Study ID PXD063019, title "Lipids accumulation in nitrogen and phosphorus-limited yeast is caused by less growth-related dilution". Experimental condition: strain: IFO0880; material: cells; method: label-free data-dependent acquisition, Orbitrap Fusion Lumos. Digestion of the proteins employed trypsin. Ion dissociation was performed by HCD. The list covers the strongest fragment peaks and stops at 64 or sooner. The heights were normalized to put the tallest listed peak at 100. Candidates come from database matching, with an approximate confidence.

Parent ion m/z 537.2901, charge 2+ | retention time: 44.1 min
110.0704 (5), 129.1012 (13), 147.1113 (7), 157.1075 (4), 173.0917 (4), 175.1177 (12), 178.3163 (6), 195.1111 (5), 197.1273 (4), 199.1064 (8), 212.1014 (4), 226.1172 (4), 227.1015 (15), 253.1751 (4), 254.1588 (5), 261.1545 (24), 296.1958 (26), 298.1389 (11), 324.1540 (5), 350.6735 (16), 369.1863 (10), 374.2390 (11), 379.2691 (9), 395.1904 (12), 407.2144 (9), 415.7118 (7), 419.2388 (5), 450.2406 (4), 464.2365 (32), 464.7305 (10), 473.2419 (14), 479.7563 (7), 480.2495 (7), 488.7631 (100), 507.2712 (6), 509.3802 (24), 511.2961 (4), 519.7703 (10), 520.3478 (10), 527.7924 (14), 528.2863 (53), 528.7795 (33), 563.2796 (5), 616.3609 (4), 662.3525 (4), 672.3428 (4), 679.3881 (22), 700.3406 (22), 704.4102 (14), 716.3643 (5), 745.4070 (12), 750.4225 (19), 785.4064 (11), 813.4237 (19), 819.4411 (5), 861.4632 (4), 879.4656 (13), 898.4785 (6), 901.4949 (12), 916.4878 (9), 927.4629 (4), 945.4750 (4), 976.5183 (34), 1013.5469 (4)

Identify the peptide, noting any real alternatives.
PPEAPAHLNK - 99%

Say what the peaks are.
147.1113 y1, 261.1545 y2, 374.2390 y3, 511.2961 y4, 679.3881 y6, 750.4225 y7, 879.4656 y8, 976.5183 y9, 488.7631 y9 2+, 195.1111 b2, 324.1540 b3, 395.1904 b4, 563.2796 b6, 700.3406 b7, 350.6735 b7 2+, 813.4237 b8, 407.2144 b8 2+, 927.4629 b9, 464.2365 b9 2+, 129.1012 y1-H2O, 662.3525 y6-NH3, 861.4632 y8-H2O, 479.7563 y9-H2O 2+, 480.2495 y9-NH3 2+, 672.3428 a7, 528.2863 parent-H2O 2+, 528.7795 parent-NH3 2+, 199.1064 internal PE-CO, 227.1015 internal PE, 298.1389 internal PEA, 419.2388 internal PAHL, 110.0704 imm(H)

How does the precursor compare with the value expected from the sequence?
Calculation gives m/z 537.2905, hence an error of -0.8 ppm.